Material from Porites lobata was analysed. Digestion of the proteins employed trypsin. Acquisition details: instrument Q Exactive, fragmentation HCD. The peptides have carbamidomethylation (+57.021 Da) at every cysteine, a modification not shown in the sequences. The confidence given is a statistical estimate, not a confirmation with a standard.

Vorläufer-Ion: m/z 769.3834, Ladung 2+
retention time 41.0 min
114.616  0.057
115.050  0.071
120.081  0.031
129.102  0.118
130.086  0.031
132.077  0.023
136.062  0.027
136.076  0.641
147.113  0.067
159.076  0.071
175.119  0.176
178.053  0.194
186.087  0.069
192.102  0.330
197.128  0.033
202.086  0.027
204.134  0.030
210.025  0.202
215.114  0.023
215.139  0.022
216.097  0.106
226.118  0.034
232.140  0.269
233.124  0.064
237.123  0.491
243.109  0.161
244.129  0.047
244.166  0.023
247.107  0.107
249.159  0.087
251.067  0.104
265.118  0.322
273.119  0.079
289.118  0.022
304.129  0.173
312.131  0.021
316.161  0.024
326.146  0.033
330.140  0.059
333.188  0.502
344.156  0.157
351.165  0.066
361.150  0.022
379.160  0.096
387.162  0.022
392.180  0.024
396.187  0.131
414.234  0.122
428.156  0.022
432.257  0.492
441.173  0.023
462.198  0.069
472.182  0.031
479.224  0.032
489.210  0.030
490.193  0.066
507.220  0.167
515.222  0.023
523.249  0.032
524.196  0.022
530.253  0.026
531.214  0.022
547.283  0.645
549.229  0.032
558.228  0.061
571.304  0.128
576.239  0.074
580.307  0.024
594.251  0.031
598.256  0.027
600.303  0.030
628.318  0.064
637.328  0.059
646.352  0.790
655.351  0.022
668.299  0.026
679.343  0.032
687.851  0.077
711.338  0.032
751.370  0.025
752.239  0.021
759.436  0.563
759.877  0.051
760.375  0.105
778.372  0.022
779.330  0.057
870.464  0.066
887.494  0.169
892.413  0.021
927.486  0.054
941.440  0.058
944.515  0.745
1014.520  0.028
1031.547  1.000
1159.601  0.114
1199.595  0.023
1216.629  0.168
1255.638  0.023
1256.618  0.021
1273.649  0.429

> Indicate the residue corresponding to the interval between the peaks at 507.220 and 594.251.
The residue matching the gap of 87.031 is serine (S), residue mass 87.032.

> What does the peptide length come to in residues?
Length: 15 residues.

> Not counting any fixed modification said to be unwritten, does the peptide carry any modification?
The answer is no.

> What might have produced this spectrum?
YTGGQSGQIVDVTGR
Probability correct: 99%

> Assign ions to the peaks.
{"175.119": "y1", "232.140": "y2", "333.188": "y3", "432.257": "y4", "547.283": "y5", "646.352": "y6", "759.436": "y7", "887.494": "y8", "944.515": "y9", "1031.547": "y10", "1159.601": "y11", "580.307": "y11^2", "1216.629": "y12", "1273.649": "y13", "637.328": "y13^2", "687.851": "y14^2", "265.118": "b2", "379.160": "b4", "507.220": "b5", "594.251": "b6", "779.330": "b8", "892.413": "b9", "215.114": "y2-17", "316.161": "y3-17", "530.253": "y5-17", "870.464": "y8-17", "927.486": "y9-17", "1014.520": "y10-17", "571.304": "y11-18^2", "1199.595": "y12-17", "600.303": "y12-17^2", "1255.638": "y13-18", "1256.618": "y13-17", "628.318": "y13-18^2", "679.343": "y14-17^2", "247.107": "b2-18", "304.129": "b3-18", "361.150": "b4-18", "489.210": "b5-18", "490.193": "b5-17", "576.239": "b6-18", "237.123": "a2", "351.165": "a4", "479.224": "a5", "760.375": "prec-18^2", "115.050": "internal GG", "159.076": "internal TG", "186.087": "internal GQ", "216.097": "internal QS", "243.109": "internal GGQ", "273.119": "internal GQS", "330.140": "internal GGQS", "344.156": "internal TGGQ", "136.076": "Imm-Y"}

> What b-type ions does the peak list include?
b2, b4, b5, b6, b8 and b9.

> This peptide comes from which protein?
CUB domain-containing protein (PLOB_00021019, A0ABN8RIV9), residues 213 to 227.

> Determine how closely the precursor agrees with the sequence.
Theoretical m/z = 769.3839, thus error = -0.6 ppm.